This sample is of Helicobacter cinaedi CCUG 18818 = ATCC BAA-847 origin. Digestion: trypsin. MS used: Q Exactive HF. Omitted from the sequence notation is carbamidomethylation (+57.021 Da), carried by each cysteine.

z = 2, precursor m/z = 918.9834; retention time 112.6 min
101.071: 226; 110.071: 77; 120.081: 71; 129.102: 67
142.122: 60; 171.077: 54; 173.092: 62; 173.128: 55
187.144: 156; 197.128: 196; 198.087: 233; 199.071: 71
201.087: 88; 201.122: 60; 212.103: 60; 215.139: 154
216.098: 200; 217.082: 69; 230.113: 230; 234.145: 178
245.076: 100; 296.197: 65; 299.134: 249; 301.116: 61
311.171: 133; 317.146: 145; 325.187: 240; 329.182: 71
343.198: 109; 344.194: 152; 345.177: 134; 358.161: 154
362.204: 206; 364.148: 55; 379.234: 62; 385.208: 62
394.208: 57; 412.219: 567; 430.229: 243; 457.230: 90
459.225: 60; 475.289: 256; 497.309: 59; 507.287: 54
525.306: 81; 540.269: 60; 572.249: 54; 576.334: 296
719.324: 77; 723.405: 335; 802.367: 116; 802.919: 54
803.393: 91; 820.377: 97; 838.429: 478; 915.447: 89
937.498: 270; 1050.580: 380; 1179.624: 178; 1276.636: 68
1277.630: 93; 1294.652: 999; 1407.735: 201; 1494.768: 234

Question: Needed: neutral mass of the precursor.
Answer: From (m/z − 1.00728) × 2 we get 1835.952 Da.

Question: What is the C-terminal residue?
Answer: It is lysine (K).

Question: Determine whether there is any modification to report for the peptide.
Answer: Yes, namely deamidation on N6.

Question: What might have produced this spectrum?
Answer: ITQSIN(+0.98)ELVDFTLQSK (99%)

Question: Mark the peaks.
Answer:
101.071	imm Q
120.081	imm F
129.102	y1-H2O
173.128	int SI-CO
187.144	a2
197.128	b2-H2O
198.087	int QS-H2O
201.122	int SI
212.103	int TQ-H2O
215.139	b2
216.098	int QS
217.082	int N(+0.98)E-CO
230.113	int TQ
234.145	y2
245.076	int N(+0.98)E
299.134	int TQS-H2O
311.171	int QSI-H2O
317.146	int TQS
325.187	b3-H2O
329.182	int QSI
343.198	b3
344.194	y3-H2O
345.177	y3-NH3
358.161	int IN(+0.98)E
362.204	y3
364.148	int DFT
412.219	b4-H2O
430.229	b4
457.230	int N(+0.98)ELV
475.289	y4
525.306	b5-H2O
576.334	y5
723.405	y6
802.919	y14-H2O^2
838.429	y7
937.498	y8
1050.580	y9
1179.624	y10
1276.636	y11-H2O
1277.630	y11-NH3
1294.652	y11
1407.735	y12
1494.768	y13

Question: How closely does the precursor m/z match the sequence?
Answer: Calc. m/z 918.9831, error +0.3 ppm.

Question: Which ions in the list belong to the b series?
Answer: b2, b3 and b4.